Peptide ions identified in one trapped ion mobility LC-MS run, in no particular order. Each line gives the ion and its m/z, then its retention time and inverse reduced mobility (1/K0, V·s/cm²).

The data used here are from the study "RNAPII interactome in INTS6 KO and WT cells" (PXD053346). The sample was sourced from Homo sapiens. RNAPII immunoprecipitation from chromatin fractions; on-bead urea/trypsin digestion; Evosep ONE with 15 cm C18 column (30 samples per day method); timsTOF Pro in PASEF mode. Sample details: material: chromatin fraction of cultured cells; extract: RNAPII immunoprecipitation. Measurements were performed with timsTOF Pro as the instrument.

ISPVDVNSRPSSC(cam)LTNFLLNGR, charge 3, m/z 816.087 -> 1/K0 0.918, RT 34.3 min
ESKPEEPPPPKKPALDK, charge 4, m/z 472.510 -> 1/K0 0.795, RT 8.9 min
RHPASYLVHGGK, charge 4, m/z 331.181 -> 1/K0 0.661, RT 7.0 min
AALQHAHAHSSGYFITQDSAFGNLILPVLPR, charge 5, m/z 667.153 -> 1/K0 0.917, RT 37.2 min
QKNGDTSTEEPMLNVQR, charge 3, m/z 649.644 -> 1/K0 0.834, RT 15.6 min
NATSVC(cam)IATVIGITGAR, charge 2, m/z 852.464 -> 1/K0 1.053, RT 35.1 min
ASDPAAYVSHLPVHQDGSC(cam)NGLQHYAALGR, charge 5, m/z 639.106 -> 1/K0 0.968, RT 25.6 min
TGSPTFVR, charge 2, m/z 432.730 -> 1/K0 0.755, RT 13.3 min
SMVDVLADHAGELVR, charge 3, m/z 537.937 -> 1/K0 0.796, RT 32.6 min
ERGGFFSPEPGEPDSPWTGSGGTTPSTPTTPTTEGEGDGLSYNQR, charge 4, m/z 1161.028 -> 1/K0 0.954, RT 29.9 min
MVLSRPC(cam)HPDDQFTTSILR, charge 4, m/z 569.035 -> 1/K0 0.815, RT 24.3 min
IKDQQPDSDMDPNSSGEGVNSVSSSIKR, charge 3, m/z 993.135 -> 1/K0 0.978, RT 15.8 min
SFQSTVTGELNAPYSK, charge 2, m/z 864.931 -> 1/K0 1.041, RT 25.8 min
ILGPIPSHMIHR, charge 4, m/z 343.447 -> 1/K0 0.701, RT 19.5 min
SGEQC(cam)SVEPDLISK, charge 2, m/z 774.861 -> 1/K0 0.970, RT 19.6 min
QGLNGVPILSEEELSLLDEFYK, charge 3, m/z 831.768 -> 1/K0 1.009, RT 42.8 min
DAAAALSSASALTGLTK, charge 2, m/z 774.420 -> 1/K0 1.096, RT 32.6 min
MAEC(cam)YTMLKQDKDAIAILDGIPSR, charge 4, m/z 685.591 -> 1/K0 0.917, RT 32.9 min
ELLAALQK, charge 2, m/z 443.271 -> 1/K0 0.779, RT 22.9 min
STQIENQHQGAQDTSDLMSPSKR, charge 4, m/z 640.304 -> 1/K0 0.875, RT 13.0 min
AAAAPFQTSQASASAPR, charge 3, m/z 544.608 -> 1/K0 0.820, RT 16.1 min
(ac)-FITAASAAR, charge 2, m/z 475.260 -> 1/K0 0.810, RT 10.2 min
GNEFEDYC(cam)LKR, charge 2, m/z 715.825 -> 1/K0 0.964, RT 18.0 min
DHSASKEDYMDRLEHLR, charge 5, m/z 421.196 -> 1/K0 0.733, RT 19.7 min
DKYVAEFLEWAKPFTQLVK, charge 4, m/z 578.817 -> 1/K0 0.830, RT 42.8 min
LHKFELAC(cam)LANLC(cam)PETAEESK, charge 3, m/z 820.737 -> 1/K0 0.937, RT 29.4 min
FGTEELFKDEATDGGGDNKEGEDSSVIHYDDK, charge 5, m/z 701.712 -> 1/K0 0.945, RT 23.9 min
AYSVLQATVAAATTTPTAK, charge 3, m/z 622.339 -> 1/K0 0.911, RT 32.1 min
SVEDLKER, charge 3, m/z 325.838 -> 1/K0 0.697, RT 8.1 min
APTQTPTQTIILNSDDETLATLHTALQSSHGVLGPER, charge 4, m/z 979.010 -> 1/K0 1.110, RT 38.4 min
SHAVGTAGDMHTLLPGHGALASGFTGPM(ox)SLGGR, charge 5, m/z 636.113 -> 1/K0 0.947, RT 26.6 min
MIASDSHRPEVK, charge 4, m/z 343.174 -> 1/K0 0.698, RT 7.7 min
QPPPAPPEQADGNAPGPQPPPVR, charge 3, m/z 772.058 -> 1/K0 0.964, RT 18.1 min
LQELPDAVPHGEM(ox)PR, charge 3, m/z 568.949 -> 1/K0 0.883, RT 18.4 min
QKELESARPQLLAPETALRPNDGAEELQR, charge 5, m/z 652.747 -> 1/K0 0.942, RT 23.0 min
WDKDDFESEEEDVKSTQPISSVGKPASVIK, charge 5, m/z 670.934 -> 1/K0 0.953, RT 24.7 min
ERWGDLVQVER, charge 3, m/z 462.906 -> 1/K0 0.742, RT 23.2 min
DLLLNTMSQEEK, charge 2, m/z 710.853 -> 1/K0 0.955, RT 27.7 min
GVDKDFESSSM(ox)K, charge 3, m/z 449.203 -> 1/K0 0.731, RT 9.2 min
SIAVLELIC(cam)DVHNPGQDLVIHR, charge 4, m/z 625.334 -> 1/K0 0.876, RT 39.6 min
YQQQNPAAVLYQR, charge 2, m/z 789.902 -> 1/K0 1.015, RT 22.8 min
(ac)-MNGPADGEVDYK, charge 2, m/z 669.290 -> 1/K0 0.916, RT 20.8 min
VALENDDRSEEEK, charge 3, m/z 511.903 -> 1/K0 0.786, RT 8.5 min
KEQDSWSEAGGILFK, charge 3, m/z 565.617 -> 1/K0 0.822, RT 28.7 min
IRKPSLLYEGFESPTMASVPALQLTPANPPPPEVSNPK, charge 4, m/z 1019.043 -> 1/K0 0.958, RT 35.4 min
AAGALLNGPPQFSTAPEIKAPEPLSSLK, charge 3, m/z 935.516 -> 1/K0 0.993, RT 34.1 min
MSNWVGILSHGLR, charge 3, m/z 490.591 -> 1/K0 0.794, RT 34.0 min
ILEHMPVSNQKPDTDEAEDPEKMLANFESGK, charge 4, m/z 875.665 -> 1/K0 0.883, RT 29.8 min
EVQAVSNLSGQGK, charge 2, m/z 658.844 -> 1/K0 0.915, RT 13.5 min
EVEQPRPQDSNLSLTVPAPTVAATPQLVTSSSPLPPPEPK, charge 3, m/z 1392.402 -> 1/K0 1.219, RT 34.3 min
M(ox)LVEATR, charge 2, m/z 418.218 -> 1/K0 0.755, RT 9.3 min
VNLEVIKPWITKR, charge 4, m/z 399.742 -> 1/K0 0.753, RT 27.7 min
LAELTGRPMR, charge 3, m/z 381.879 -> 1/K0 0.732, RT 13.8 min